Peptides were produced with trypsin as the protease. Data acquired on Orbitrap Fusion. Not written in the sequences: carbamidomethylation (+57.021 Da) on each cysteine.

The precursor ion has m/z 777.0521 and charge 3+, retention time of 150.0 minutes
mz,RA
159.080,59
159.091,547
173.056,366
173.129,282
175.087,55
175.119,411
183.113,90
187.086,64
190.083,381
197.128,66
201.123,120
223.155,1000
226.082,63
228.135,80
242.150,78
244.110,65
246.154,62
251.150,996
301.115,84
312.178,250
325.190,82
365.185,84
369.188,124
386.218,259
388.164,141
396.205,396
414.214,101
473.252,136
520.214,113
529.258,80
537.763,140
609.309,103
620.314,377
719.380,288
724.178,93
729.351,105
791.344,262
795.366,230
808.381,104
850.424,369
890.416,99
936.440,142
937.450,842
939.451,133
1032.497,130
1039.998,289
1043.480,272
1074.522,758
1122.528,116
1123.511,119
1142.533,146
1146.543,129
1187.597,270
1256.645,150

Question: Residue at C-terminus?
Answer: Arginine, symbol R.

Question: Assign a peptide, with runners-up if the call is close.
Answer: {"HLYSLEANDVIHSMVFSPNR": "secure"}

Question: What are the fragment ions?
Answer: 175.119 y1, 386.218 y3, 473.252 y4, 620.314 y5, 719.380 y6, 850.424 y7, 937.450 y8, 1074.522 y9, 537.763 y9(2+), 1187.597 y10, 1039.998 y18(2+), 251.150 b2, 414.214 b3, 1043.480 b9, 1142.533 b10, 369.188 y3-NH3, 529.258 y9-NH3(2+), 396.205 b3-H2O, 223.155 a2, 173.129 int SL-CO, 183.113 int SL-H2O, 201.123 int SL, 301.115 int AND

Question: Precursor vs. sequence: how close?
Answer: Calc. m/z 777.0513, error +1.0 ppm.

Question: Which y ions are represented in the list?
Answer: y1, y3, y4, y5, y6, y7, y8, y9, y10 and y18.

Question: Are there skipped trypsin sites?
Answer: No site was missed.